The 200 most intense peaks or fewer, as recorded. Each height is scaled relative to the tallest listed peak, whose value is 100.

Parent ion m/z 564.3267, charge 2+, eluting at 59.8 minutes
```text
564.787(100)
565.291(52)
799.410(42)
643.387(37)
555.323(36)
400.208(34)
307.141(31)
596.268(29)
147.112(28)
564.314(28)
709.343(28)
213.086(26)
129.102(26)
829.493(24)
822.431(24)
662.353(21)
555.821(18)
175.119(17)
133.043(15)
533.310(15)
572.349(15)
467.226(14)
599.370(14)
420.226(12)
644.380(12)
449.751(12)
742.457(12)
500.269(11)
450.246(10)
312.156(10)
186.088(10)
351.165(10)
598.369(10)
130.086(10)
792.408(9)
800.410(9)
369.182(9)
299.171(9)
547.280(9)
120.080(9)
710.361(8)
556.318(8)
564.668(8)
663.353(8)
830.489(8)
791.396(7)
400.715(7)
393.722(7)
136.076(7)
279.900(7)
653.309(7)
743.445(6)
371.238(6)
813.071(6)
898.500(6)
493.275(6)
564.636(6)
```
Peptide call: QGLSVAAQVVR
Estimated probability: 0.99
Mods: none
Chemical formula: C48H86N16O15
Calculated mass: 1126.6459 Da
Matched intensity: 21%
Organism: Cricetulus griseus
Neutral mass: 1126.639 Da
Peak identities: y6+ = 643.387; p-H2O++ = 555.323; y8+ = 829.493; p-H2O++ 13C = 555.821; y1+ = 175.119; y5+ = 572.349; y7+ = 742.457; b2+ = 186.088; b4-NH3+ = 369.182; b3+ = 299.171; p-H2O++ 13C2 = 556.318; y8+ 13C = 830.489

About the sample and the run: The sample analysed here came from Cricetulus griseus. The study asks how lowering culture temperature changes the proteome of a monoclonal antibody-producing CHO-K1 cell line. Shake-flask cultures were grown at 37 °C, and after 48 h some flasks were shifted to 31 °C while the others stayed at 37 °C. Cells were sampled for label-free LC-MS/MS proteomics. Sample details: strain: CHO-K1 (monoclonal antibody producing); material: cells; medium: SFM-II; treatment: 37 °C (no shift). Protease for the digest: trypsin. Fragment spectra were generated by HCD and measured on Orbitrap Eclipse.